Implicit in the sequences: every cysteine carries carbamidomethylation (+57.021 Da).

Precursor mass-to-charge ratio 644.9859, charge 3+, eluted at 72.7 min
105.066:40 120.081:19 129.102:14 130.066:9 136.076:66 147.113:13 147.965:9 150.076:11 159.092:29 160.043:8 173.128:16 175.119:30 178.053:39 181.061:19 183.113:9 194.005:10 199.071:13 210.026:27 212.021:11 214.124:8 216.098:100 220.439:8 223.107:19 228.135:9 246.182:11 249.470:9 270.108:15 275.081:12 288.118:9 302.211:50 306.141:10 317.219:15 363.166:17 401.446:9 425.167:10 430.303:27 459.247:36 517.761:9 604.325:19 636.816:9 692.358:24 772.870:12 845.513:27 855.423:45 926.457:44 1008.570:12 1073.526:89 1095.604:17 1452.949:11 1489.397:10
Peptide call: GTEICNYSYSNTILAVK
Conf.: very high, 99%
Other contenders: none close
Modified residues: only the fixed ones; Elemental formula: C84H133N21O29S; Monoisotopic mass: 1931.9299 Da; Matched intensity: 21%; From protein: WD repeat domain phosphoinositide-interacting protein 2 (WIPI2, Q9Y4P8); Position in protein: 107-123; Taxon: Homo sapiens; Measured neutral mass: 1931.936 Da; Residues whose order the peaks leave open: G1-E3, I4-Y7, S10-I13
Interpreted peaks:
| m/z | ion |
|---|---|
| 129.102 | y1-H2O |
| 136.076 | imm(Y) |
| 147.113 | y1 |
| 246.182 | y2 |
| 270.108 | b3-H2O |
| 288.118 | b3 |
| 317.219 | y3 |
| 430.303 | y4 |
| 845.513 | y8 |
| 1008.570 | y9 |
| 1095.604 | y10 |

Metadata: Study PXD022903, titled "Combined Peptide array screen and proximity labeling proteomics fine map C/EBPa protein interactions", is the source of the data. Taxonomy: Homo sapiens. NB4 cells grown with 1 mM biotin and doxycycline for 24 h, RIPA lysis, neutravidin-agarose pulldown, LysC/trypsin digestion, C18 stage tips; Easy-nLC1200, 2 h C18 gradient, Q Exactive HF-X, DDA top20, label-free quantification. Conditions of this sample: strain: NB4; material: cells; genotype: BirA* ligase only (control); extract: neutravidin pulldown of biotinylated proteins; method: BioID, label-free DDA, Q Exactive HF-X. Proteins were proteolysed with trypsin. Fragment ions were generated by HCD.